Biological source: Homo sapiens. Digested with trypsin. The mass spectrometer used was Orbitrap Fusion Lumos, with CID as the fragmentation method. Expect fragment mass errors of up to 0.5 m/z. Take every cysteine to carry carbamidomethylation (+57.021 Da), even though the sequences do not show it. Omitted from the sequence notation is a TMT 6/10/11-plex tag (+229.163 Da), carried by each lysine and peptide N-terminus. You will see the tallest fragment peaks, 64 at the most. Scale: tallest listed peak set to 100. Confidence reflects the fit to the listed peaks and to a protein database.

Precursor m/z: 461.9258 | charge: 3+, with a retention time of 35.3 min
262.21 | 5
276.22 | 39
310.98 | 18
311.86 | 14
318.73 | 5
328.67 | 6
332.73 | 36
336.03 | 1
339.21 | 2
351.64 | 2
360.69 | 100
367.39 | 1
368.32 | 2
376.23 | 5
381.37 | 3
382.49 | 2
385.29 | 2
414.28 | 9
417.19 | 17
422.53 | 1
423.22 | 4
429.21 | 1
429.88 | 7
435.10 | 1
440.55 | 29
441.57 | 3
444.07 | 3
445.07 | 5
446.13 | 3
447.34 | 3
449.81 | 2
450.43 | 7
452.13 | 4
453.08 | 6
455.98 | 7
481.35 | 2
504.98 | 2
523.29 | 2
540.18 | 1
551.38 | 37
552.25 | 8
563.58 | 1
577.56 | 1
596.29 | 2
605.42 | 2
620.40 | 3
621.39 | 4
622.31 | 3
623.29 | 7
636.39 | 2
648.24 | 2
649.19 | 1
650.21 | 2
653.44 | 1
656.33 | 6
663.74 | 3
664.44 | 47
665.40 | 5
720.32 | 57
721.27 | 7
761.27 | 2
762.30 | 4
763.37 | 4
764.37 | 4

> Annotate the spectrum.
276.22 [b3 2+] | 332.73 [b4 2+] | 360.69 [y6 2+] | 381.37 [b5 2+] | 414.28 [b2] | 417.19 [y7 2+] | 423.22 [y3] | 551.38 [b3] | 552.25 [y4] | 623.29 [y5] | 664.44 [b4] | 665.40 [b4 iso1] | 720.32 [y6] | 721.27 [y6 iso1]

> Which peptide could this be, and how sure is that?
  AIHLPAETM(ox)R: high

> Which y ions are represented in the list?
y3, y4, y5, y6 and y7.

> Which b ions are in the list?
b2, b3, b4 and b5.

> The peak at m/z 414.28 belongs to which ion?
m/z 414.28 represents b2, namely the first 2 residues (AI), charge 1+.